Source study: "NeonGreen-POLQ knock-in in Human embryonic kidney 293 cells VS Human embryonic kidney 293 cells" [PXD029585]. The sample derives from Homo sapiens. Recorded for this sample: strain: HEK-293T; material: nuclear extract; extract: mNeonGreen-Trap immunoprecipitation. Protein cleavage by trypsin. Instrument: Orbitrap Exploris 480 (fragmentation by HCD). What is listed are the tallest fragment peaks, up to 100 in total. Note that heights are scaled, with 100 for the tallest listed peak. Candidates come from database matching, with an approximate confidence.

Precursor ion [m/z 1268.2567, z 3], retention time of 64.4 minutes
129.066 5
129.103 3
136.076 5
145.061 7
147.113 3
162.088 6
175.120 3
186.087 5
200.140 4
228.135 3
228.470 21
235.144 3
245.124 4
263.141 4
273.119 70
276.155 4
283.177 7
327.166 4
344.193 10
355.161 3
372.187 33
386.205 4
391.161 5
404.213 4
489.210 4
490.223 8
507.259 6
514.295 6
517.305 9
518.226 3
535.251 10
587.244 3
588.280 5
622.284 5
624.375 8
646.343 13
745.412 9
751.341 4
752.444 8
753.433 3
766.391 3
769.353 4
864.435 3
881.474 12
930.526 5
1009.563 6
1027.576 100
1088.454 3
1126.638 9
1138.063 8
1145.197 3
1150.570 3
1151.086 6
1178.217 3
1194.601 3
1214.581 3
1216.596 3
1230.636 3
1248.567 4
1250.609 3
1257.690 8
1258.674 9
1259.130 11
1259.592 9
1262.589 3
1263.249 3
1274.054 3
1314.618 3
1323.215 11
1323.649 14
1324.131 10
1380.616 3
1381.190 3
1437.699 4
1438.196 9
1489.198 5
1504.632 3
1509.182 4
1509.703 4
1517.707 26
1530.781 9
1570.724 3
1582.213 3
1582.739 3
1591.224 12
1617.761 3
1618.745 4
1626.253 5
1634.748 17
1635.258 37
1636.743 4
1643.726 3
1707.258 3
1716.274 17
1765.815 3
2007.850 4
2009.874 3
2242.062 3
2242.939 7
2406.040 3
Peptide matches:
* SGQVYSFGCNDEGALGRDTSVEGSEMVPGKVELQEK (confidence 99%)
Modified residues: none; Formula: C159H252N44O60S2; Monoisotopic mass: 3801.7462 Da; Bond coverage: 21 of 35; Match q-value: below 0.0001; Taxon: Homo sapiens; Neutral mass: 3801.748 Da; Order not shown by the fragments: S1-G2, N10-A14, G16-E22, G23-E25, G29-K30
Matched peaks:
GA internal: 129.066
y1-18: 129.103
immonium Y: 136.076
b2: 145.061
y1: 147.113
GQ internal: 186.087
QV-28 internal: 200.140
QV internal: 228.135
VY-28 internal: 235.144
a3: 245.124
VY internal: 263.141
b3: 273.119
y2: 276.155
PGK internal: 283.177
a4: 344.193
b4-17: 355.161
b4: 372.187
y3-18: 386.205
y3: 404.213
a5: 507.259
y9^2: 514.295
y4: 517.305
b5-17: 518.226
b5: 535.251
b6: 622.284
PGKVEL internal: 624.375
y5: 646.343
y6: 745.412
b7-18: 751.341
b7: 769.353
y8: 930.526
y9-18: 1009.563
y9: 1027.576
y10: 1126.638
y21^2: 1138.063
y22^2: 1194.601
y11: 1257.690
prec-17^3: 1262.589
y27^2: 1437.699
y27^2+i: 1438.196
y28^2: 1489.198
y29-17^2: 1509.182
y29^2: 1517.707
y14: 1530.781
b31-17^2: 1570.724
y30-18^2: 1582.213
y30-17^2: 1582.739
y30^2: 1591.224
y31-17^2: 1626.253
y31^2: 1634.748
y31^2+i: 1635.258
b32^2: 1643.726
y32-18^2: 1707.258
y32^2: 1716.274
y33^2: 1765.815